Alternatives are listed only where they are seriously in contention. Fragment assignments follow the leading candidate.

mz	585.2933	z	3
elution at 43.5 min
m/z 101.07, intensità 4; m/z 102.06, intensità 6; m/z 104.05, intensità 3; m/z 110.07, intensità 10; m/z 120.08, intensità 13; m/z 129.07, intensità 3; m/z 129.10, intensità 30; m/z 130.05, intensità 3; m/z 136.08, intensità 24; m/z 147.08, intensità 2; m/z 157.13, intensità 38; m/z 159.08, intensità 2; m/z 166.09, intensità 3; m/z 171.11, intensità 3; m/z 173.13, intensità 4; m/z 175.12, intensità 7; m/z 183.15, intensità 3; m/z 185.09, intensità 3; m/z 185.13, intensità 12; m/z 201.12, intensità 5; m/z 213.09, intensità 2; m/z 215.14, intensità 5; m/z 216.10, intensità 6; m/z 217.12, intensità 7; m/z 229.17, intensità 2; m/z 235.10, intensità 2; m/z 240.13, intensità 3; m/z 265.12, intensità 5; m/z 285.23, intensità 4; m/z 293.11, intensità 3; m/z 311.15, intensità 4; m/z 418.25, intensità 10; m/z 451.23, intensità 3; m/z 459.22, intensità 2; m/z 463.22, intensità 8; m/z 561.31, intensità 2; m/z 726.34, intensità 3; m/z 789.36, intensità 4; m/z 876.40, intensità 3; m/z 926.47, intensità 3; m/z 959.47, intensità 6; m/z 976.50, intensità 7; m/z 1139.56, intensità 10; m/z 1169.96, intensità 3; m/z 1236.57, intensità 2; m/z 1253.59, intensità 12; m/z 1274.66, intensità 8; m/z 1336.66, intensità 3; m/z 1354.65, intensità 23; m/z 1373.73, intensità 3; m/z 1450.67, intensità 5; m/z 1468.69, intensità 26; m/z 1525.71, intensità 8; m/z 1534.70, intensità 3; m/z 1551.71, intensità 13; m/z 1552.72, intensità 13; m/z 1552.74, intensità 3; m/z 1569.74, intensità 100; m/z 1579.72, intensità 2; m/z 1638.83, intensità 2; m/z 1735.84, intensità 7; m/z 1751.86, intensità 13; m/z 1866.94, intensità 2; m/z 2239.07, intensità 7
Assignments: 175.12 is y1 +R, 418.25 is y3 +SR, 976.50 is y8, 1139.56 is y9 +Y, 1253.59 is y10 +N, 1354.65 is y11 +T, 1468.69 is y12 +N, 1569.74 is y13 +T, 185.13 is b2 +AI, 789.36 is y6-NH3, 959.47 is y8-NH3, 1236.57 is y10-NH3, 1450.67 is y12-H2O, 726.34 is y12-NH3++, 1551.71 is y13-H2O, 1552.72 is y13-NH3, 157.13 is a2, 171.11 is int(GI), 215.14 is int(IT), 216.10 is int(TN), 136.08 is Imm-Y
Top candidate: AITNTNYGIC[+57.0215]LDSRR
Posterior probability: 99%
Alternative assignments: none in contention
PTMs: carbamidomethylation on C10
Elemental formula: C72H120N24O25S
Monoisotopic mass: 1752.8577 Da
Mass error: +0.2 ppm
Share of listed intensity explained: 61%
Cleavages seen: 8 of 14
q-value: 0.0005
Species: Mus musculus
Observed mass: 1752.858 Da
Order not fixed by the main ion series: A1-I2, G8-D12, S13-R14

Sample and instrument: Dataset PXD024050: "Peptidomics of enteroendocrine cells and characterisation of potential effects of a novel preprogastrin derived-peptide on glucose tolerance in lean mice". Organism(s): Mus musculus. Data were acquired on peptides that had not been treated with a protease. What were the spectra measured on? Q Exactive.